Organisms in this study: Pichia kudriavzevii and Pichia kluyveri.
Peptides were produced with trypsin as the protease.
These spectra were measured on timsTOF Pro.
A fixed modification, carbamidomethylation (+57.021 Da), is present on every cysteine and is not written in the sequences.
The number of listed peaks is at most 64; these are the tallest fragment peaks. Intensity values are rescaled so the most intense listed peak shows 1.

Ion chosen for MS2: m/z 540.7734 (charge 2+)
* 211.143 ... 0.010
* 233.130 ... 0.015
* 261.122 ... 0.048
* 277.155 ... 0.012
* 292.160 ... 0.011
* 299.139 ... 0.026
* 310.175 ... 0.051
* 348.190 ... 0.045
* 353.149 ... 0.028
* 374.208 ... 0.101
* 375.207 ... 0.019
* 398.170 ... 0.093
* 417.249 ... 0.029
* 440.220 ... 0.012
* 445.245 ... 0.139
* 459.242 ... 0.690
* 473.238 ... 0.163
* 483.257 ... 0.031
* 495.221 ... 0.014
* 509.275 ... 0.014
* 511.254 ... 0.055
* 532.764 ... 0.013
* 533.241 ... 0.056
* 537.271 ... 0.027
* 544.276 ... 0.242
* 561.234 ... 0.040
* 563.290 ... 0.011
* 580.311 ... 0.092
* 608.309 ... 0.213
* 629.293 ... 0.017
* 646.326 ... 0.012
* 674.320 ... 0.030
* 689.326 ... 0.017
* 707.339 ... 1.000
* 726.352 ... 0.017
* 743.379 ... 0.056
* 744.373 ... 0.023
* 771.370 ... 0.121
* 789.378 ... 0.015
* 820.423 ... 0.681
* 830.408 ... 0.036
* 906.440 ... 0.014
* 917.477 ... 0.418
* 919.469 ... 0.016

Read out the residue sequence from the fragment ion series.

The 2+ precursor at m/z 540.7734 corresponds to a neutral mass of 1079.532 Da.

Series: y; read from: C-terminus; start: water plus a proton (19.018):
y2 310.175: +291.157 = a mass that would fit K + Y
y3 473.238: +163.063 = Y
y4 544.276: +71.038 = A
y5 707.339: +163.063 = Y
y6 820.423: +113.084 = L/I
y7 917.477: +97.054 = P
Beyond the last y ion, up to the whole peptide (MH+): 163.06 = Y

For the b series, read from the N-terminus and start from a proton (1.007):
b2 261.122: +260.115 = a mass that would fit L/I + M(+15.99), or P + Y
b3 374.208: +113.086 = L/I
b4 537.271: +163.063 = Y
b5 608.309: +71.038 = A
b6 771.370: +163.061 = Y
The whole peptide (MH+ - H2O) lies 291.16 above the last b ion, matching a mass that would fit K + Y

Together the steps give YPLYAY{291.157}, with each open stretch written as its mass. Mass does not tell L from I, so L stands for either.

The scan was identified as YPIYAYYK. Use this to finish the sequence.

291.157 = YK (calculated 291.158)
Total: 1079.533 Da calculated, 1079.532 Da from the precursor.

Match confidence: 99%
Marked peaks:
211.143 internal PI
233.130 a2
261.122 b2
277.155 internal IY
310.175 y2
348.190 internal IYA
374.208 b3
398.170 internal YAY
445.245 internal PIYA
459.242 y7²⁺
473.238 y3
509.275 a4
511.254 internal IYAY
537.271 b4
544.276 y4
561.234 internal YAYY
580.311 a5
608.309 b5
707.339 y5
743.379 a6
771.370 b6
820.423 y6
917.477 y7